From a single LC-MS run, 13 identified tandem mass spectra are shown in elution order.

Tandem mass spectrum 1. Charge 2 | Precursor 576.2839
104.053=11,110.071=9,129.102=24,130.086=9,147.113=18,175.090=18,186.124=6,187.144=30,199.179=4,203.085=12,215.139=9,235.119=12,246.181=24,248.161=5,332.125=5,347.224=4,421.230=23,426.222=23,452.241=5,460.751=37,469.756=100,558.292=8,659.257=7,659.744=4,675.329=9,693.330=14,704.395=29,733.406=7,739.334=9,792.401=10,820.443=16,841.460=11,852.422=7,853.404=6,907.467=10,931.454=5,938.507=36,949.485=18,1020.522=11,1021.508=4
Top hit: MAESGDTLVTK
Reliability: 99%
Competing matches: none close
Calculated monoisotopic mass: 1150.5540 Da | Explained intensity: 26% | Cleavages seen: 7 of 10 | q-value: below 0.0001
Peaks accounted for: 104.05 is immonium M, 129.10 is y1-H2O, 130.09 is y1-NH3, 147.11 is y1, 175.09 is a2, 203.09 is b2, 248.16 is y2, 332.13 is b3, 347.22 is y3, 733.41 is y7, 820.44 is y8, 949.49 is y9, 1020.52 is y10

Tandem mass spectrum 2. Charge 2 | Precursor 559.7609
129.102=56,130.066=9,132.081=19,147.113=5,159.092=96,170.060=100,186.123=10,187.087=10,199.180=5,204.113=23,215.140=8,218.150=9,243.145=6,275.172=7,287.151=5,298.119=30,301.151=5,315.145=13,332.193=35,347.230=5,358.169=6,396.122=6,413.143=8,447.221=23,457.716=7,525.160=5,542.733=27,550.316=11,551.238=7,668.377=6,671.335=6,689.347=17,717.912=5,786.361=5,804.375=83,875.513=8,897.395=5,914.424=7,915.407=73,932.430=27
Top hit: WQDELDGGKA
Reliability: 99%
Competing matches: none close
Calculated monoisotopic mass: 1117.5040 Da | Explained intensity: 59% | Cleavages seen: 7 of 9 | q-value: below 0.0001
Peaks accounted for: 159.09 is immonium W, 186.12 is internal-GK, 218.15 is y2, 243.15 is internal-GGK, 275.17 is y3, 287.15 is a2, 298.12 is b2-NH3, 315.15 is b2, 332.19 is y4, 413.14 is b3-NH3, 447.22 is y5, 457.72 is y9-H2O^2, 671.34 is y7-H2O, 689.35 is y7, 786.36 is y8-H2O, 804.38 is y8, 914.42 is y9-H2O, 915.41 is y9-NH3, 932.43 is y9

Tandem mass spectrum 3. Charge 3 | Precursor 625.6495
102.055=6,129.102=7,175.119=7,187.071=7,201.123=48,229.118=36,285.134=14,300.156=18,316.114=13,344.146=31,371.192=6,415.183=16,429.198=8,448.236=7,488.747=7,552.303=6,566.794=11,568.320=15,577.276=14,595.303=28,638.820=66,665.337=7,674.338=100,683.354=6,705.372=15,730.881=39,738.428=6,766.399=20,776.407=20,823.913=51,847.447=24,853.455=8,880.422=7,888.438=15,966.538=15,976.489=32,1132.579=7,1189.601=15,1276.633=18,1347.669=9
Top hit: VEDALASGGVEAAKEVC[+71.0371]R
Reliability: 90%
Competing matches: none close
Peaks accounted for: 102.06 is immonium E, 175.12 is y1, 187.07 is internal-DA, 201.12 is a2, 229.12 is b2, 300.16 is internal-DAL, 316.11 is internal-EDA, 344.15 is b3, 371.19 is internal-DALA, 415.18 is b4, 429.20 is internal-EDAL, 448.24 is y3, 488.75 is y8^2, 566.79 is y10^2, 577.28 is y4, 595.30 is y11^2, 638.82 is y12^2, 665.34 is y13-H2O^2, 674.34 is y13^2, 705.37 is y5, 730.88 is y14^2, 766.40 is y15^2, 776.41 is y6, 823.91 is y16^2, 847.45 is y7, 888.44 is y17^2, 976.49 is y8, 1132.58 is y10, 1189.60 is y11, 1276.63 is y12, 1347.67 is y13
Another precursor seems to contribute: FHLDGIPPAQR/2 at m/z 625.84, with 285.13 is b2, 568.32 is y5, 683.35 is b6, 738.43 is y7, 853.46 is y8, 966.54 is y9

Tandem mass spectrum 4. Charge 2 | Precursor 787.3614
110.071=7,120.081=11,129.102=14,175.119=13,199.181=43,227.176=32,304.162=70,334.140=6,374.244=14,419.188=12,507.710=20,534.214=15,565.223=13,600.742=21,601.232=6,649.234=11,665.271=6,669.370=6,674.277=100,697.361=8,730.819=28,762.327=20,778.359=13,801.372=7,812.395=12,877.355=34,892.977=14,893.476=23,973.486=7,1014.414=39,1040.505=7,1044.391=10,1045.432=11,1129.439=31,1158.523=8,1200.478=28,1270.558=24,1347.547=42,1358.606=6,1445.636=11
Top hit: IIFADHDIDDDER
Reliability: 99%
Competing matches: none close
Calculated monoisotopic mass: 1572.7056 Da | Explained intensity: 84% | Cleavages seen: 11 of 12 | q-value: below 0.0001
Peaks accounted for: 110.07 is immonium H, 120.08 is immonium F, 175.12 is y1, 199.18 is a2, 227.18 is b2, 304.16 is y2, 334.14 is internal-FAD, 374.24 is b3, 419.19 is y3, 507.71 is y8^2, 534.21 is y4, 565.22 is y9^2, 600.74 is y10^2, 665.27 is y11-H2O^2, 669.37 is a6, 674.28 is y11^2, 697.36 is b6, 730.82 is y12^2, 762.33 is y6, 778.36 is precursor-H2O^2, 812.40 is b7, 877.36 is y7, 1014.41 is y8, 1040.51 is b9, 1129.44 is y9, 1200.48 is y10, 1270.56 is b11, 1347.55 is y11

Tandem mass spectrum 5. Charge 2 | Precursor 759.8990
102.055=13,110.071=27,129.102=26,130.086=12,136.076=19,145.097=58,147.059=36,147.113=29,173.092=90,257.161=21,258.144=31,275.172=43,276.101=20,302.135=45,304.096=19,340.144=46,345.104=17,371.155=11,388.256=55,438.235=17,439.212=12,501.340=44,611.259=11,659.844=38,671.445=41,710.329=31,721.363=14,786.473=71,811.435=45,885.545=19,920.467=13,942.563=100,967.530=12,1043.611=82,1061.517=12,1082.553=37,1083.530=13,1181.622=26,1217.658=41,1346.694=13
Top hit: TAEC[+71.0371]TGVDGIIIQK
Reliability: 90%
Competing matches: none close
Peaks accounted for: 102.06 is immonium E, 129.10 is y1-H2O, 130.09 is y1-NH3, 145.10 is a2, 147.11 is y1, 173.09 is b2, 257.16 is y2-H2O, 258.14 is y2-NH3, 275.17 is y2, 276.10 is internal-C[+71.0371]T, 302.14 is b3, 304.10 is internal-EC[+71.0371], 388.26 is y3, 501.34 is y4, 671.45 is y6, 786.47 is y7, 885.55 is y8, 942.56 is y9, 1043.61 is y10, 1217.66 is y11, 1346.69 is y12
Another precursor seems to contribute: AMHVDGVPLYYQK/2 at m/z 760.88, with 340.14 is b3, 438.24 is y3, 439.21 is b4, 611.26 is b6, 710.33 is b7, 811.44 is y6, 920.47 is b9, 967.53 is y8, 1082.55 is y9, 1083.53 is b10, 1181.62 is y10

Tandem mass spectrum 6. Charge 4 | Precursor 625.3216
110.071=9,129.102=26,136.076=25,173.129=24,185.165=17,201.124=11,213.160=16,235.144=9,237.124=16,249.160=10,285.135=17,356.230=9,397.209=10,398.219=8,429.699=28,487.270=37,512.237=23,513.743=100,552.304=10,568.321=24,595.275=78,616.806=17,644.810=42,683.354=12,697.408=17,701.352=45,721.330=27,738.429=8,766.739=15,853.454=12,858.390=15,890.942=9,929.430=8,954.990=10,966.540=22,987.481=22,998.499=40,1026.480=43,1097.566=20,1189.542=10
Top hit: NKIMPLADDVIVYPAHGAGSAC[+71.0371]GK
Reliability: 90%
Competing matches: none close
Peaks accounted for: 110.07 is immonium H, 129.10 is y1-H2O, 136.08 is immonium Y, 185.17 is internal-VI-CO, 213.16 is internal-VI, 356.23 is b3, 397.21 is internal-PLAD, 429.70 is y9^2, 487.27 is b4, 512.24 is internal-PLADD, 513.74 is y11^2, 595.28 is y12^2, 644.81 is y13^2, 697.41 is b6, 701.35 is y14^2, 721.33 is y8, 858.39 is y9, 929.43 is y10, 998.50 is b9, 1026.48 is y11, 1097.57 is b10, 1189.54 is y12

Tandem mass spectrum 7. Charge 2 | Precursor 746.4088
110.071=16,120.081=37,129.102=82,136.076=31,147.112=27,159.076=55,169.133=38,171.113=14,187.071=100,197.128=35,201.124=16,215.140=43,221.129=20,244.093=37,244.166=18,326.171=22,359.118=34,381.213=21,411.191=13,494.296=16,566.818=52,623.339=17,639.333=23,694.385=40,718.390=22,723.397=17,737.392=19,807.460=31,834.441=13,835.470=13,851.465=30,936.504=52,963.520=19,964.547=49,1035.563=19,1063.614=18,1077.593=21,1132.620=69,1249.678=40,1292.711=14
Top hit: EIGEVLQNLSYVK
Reliability: 99%
Competing matches: none close
Calculated monoisotopic mass: 1490.7981 Da | Explained intensity: 32% | Cleavages seen: 6 of 12 | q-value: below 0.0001
Peaks accounted for: 129.10 is y1-H2O, 136.08 is immonium Y, 147.11 is y1, 215.14 is a2, 411.19 is b4-H2O, 623.34 is b6-H2O, 723.40 is y6, 737.39 is precursor-H2O^2, 834.44 is y7-NH3, 851.47 is y7, 964.55 is y8, 1063.61 is y9, 1249.68 is y11

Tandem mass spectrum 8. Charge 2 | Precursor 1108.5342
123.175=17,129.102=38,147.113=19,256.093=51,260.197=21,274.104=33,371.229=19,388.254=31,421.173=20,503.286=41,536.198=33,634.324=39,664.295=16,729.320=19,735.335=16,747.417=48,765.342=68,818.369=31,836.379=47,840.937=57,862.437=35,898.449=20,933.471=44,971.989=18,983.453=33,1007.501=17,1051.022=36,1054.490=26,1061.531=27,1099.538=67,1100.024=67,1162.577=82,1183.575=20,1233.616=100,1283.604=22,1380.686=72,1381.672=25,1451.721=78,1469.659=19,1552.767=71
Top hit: DSAFDKTAFATQADLMDQIK
Reliability: 99%
Competing matches: none close
Calculated monoisotopic mass: 2215.0467 Da | Explained intensity: 95% | Cleavages seen: 19 of 19 | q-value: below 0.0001
Peaks accounted for: 129.10 is y1-H2O, 147.11 is y1, 256.09 is b3-H2O, 260.20 is y2, 274.10 is b3, 371.23 is y3-NH3, 388.25 is y3, 421.17 is b4, 503.29 is y4, 536.20 is b5, 634.32 is y5, 664.30 is b6, 735.34 is b14^2, 747.42 is y6, 765.34 is b7, 818.37 is b8-H2O, 836.38 is b8, 840.94 is y15^2, 862.44 is y7, 898.45 is y16^2, 933.47 is y8, 971.99 is y17^2, 983.45 is b9, 1007.50 is y18^2, 1051.02 is y19^2, 1054.49 is b10, 1061.53 is y9, 1099.54 is precursor-H2O^2, 1100.02 is precursor-NH3^2, 1162.58 is y10, 1233.62 is y11, 1283.60 is b12, 1380.69 is y12, 1451.72 is y13, 1469.66 is b14, 1552.77 is y14

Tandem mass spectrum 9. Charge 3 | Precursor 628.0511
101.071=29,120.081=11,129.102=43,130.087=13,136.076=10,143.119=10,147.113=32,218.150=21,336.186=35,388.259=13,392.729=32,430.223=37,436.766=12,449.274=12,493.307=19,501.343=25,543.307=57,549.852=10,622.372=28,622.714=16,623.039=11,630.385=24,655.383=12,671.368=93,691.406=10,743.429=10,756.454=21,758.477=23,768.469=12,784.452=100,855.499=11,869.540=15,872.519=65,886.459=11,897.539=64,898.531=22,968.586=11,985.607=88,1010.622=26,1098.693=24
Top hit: RAMAIQLIINKELGLAK
Reliability: 99%
Competing matches: none close
Calculated monoisotopic mass: 1881.1234 Da | Explained intensity: 89% | Cleavages seen: 12 of 16 | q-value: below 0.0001
Peaks accounted for: 101.07 is immonium Q, 129.10 is y1-H2O, 130.09 is y1-NH3, 147.11 is y1, 218.15 is y2, 336.19 is b6^2, 388.26 is y4, 392.73 is b7^2, 430.22 is b4, 436.77 is y8^2, 449.27 is b8^2, 493.31 is y9^2, 501.34 is y5, 543.31 is b5, 549.85 is y10^2, 622.37 is precursor-NH3^3, 630.39 is y6, 671.37 is b6, 691.41 is b12^2, 756.45 is a7, 758.48 is y7, 784.45 is b7, 855.50 is y8-NH3, 869.54 is a8, 872.52 is y8, 897.54 is b8, 968.59 is y9-NH3, 985.61 is y9, 1010.62 is b9, 1098.69 is y10

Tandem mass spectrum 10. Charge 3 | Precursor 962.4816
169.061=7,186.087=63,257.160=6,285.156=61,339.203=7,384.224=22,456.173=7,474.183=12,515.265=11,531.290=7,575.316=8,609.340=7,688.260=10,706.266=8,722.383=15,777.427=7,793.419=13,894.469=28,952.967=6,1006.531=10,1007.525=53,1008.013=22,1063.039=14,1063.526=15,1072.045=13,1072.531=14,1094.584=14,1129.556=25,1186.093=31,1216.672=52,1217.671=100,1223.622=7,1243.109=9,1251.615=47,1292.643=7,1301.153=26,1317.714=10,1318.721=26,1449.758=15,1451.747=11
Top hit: ANVVMLDEPTNHLDLESITAFNNSLK
Reliability: 99%
Competing matches: none close
Calculated monoisotopic mass: 2884.4277 Da | Explained intensity: 61% | Cleavages seen: 14 of 25 | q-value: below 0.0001
Peaks accounted for: 169.06 is b2-NH3, 186.09 is b2, 257.16 is a3, 285.16 is b3, 384.22 is b4, 515.27 is b5, 575.32 is y5, 722.38 is y6, 793.42 is y7, 894.47 is y8, 1007.53 is y18^2, 1063.04 is y19-H2O^2, 1063.53 is y19-NH3^2, 1072.05 is y19^2, 1094.58 is y10, 1129.56 is y20^2, 1186.09 is y21^2, 1223.62 is y11, 1243.11 is y22-NH3^2, 1251.62 is y22^2, 1292.64 is y23-NH3^2, 1301.15 is y23^2, 1451.75 is y13

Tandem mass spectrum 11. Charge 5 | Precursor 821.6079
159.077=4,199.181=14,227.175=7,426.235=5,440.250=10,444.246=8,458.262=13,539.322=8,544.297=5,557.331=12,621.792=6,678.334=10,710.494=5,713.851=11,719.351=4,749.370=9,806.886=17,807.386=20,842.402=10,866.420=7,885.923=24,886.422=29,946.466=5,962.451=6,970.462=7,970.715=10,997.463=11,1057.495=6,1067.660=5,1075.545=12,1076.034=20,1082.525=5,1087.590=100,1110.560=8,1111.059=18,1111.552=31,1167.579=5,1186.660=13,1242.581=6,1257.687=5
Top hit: LIAEFKGVYGENVNHVTYDAISADAALNAFEEKYGER
Reliability: 90%
Competing matches: none close
Calculated monoisotopic mass: 4102.9912 Da | Explained intensity: 43% | Cleavages seen: 10 of 36 | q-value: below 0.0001
Peaks accounted for: 199.18 is a2, 227.18 is b2, 621.79 is y10^2, 678.33 is y11^2, 713.85 is y12^2, 749.37 is y13^2, 806.89 is y14^2, 807.39 is y14^2 iso1, 842.40 is y15^2, 885.92 is y16^2, 886.42 is y16^2 iso1, 1057.50 is y8, 1111.06 is b20^2, 1111.55 is b20^2 iso1, 1242.58 is y10

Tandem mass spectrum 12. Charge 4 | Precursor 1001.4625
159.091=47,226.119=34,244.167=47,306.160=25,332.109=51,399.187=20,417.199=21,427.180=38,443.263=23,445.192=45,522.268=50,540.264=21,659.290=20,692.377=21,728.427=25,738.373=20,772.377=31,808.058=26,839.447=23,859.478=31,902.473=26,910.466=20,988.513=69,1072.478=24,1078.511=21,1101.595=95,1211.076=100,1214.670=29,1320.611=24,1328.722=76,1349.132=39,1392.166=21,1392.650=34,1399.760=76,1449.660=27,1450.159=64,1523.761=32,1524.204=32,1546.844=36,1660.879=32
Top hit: ESDLIDVWFDSGSMPYAQWHYPFENKELIDENK
Reliability: 90%
Competing matches: none close
Calculated monoisotopic mass: 4001.8094 Da | Explained intensity: 37% | Cleavages seen: 8 of 32 | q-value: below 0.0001
Peaks accounted for: 159.09 is immonium W, 332.11 is b3, 417.20 is a4, 427.18 is b4-H2O, 445.19 is b4, 540.26 is b5-H2O, 738.37 is y12^2, 772.38 is b7, 988.51 is y8, 1211.08 is y19^2, 1392.17 is y23^2, 1449.66 is y24^2, 1450.16 is y24^2 iso1
Another precursor seems to contribute: ATAVNFANLLEMTAIAQPK/2 at m/z 1002.04, with 244.17 is y2, 443.26 is y4, 728.43 is y7, 902.47 is b9, 1101.60 is y10, 1328.72 is y12, 1399.76 is y13, 1660.88 is y15

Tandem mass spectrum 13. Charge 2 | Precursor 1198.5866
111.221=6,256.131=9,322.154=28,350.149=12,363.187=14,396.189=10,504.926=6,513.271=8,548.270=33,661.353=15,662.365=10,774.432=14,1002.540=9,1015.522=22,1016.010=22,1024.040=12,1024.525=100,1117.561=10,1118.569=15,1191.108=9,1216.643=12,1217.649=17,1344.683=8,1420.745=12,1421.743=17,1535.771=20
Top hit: WYPASGTVNGFVDDILINASEK
Reliability: 90%
Competing matches: none close
Calculated monoisotopic mass: 2395.1696 Da | Explained intensity: 52% | Cleavages seen: 9 of 21 | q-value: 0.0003
Peaks accounted for: 256.13 is internal-PAS, 322.15 is a2, 350.15 is b2, 363.19 is y3, 548.27 is y5, 661.35 is y6, 774.43 is y7, 1002.54 is y9, 1015.52 is y20-NH3^2, 1024.04 is y20^2, 1117.56 is y10, 1216.64 is y11, 1217.65 is y11 iso1, 1420.75 is y13, 1421.74 is y13 iso1

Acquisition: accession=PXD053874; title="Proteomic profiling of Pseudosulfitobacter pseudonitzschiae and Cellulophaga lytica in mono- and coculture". Species listed for the study: Cellulophaga lytica and Pseudosulfitobacter pseudonitzschiae. Experimental condition: material: cells from agar colonies; medium: RMAR agar (1.2% agar). Digestion: trypsin. These are HCD spectra acquired on Orbitrap Exploris 480.